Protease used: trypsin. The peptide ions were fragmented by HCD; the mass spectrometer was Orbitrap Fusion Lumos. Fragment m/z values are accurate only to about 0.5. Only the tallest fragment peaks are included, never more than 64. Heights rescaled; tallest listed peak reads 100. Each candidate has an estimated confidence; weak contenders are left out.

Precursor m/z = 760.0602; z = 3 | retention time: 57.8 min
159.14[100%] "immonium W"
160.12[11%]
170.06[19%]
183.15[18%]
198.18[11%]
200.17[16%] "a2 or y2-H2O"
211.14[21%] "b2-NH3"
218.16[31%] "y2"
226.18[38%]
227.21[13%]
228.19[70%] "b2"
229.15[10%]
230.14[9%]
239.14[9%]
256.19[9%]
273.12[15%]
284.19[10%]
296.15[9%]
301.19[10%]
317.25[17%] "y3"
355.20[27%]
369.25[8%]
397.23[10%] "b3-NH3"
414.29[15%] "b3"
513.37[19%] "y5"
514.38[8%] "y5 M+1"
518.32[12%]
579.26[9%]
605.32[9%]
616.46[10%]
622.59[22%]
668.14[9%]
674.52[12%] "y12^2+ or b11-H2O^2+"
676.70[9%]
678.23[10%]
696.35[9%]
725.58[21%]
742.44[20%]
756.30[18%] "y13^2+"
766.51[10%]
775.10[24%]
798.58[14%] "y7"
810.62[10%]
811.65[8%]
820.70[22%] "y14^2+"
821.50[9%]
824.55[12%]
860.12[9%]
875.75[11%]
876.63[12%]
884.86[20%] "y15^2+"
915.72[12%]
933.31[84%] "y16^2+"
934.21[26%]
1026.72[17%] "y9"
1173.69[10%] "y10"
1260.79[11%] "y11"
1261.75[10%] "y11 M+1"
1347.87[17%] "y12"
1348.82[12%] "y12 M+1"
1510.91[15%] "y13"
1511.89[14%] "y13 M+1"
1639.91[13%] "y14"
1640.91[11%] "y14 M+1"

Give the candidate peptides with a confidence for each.
INWPQEYSSFIDREPVVAK (confidence 99%)